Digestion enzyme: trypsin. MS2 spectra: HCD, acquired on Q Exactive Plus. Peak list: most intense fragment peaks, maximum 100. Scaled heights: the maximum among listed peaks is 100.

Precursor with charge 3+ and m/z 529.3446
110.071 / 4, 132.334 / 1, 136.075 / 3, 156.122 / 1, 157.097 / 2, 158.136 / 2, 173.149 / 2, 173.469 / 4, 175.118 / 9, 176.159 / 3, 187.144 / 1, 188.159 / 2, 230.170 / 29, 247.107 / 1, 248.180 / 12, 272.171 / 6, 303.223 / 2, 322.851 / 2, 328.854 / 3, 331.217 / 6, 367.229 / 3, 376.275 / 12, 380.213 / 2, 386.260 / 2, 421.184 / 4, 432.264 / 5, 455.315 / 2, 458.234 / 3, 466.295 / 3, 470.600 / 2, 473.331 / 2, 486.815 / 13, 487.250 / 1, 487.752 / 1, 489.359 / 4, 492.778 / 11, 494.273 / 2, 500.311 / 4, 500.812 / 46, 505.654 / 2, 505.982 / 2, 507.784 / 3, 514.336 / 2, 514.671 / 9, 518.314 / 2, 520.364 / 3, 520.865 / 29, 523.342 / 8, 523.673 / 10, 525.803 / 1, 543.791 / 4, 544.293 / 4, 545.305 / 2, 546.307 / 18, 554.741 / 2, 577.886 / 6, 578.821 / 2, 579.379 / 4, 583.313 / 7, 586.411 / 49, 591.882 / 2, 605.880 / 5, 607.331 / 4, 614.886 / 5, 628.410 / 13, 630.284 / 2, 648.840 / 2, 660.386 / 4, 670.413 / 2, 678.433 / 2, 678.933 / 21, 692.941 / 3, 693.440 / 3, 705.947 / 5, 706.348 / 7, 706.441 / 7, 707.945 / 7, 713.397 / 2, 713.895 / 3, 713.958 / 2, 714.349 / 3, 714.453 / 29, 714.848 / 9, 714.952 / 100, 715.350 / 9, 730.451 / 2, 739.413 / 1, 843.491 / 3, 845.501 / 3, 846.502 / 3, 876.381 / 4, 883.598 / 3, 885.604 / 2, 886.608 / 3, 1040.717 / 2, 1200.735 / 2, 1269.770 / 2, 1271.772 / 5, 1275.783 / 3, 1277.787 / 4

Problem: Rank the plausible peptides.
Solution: (tmt)-TTNPK(tmt)PLK(tmt) (secure)

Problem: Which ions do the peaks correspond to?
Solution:
y3	586.41
b5^2	500.81
intact tag	230.17
y5^2	520.87
b3	546.31
y7^2	628.41
y1	376.28
p-17^3	523.67
p-18^3	523.34
b1	331.22
y6^2	577.89
b2	432.26
b7^2	605.88
y2	489.36
a3	518.31
y5	1040.72
a1	303.22

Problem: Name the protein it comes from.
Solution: Branched-chain-amino-acid aminotransferase (CTHT_0042870, G0SAN1, Chaetomium thermophilum), residues 59 to 66.

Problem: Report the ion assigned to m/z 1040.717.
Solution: That's y5 at m/z 1040.717, in other words the last 5 residues (PKPLK), charge 1+.

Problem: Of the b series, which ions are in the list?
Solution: b1, b2, b3, b5 and b7.

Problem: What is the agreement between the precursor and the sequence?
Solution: The calculated m/z equals 529.3463; accordingly, the error equals -3.3 ppm.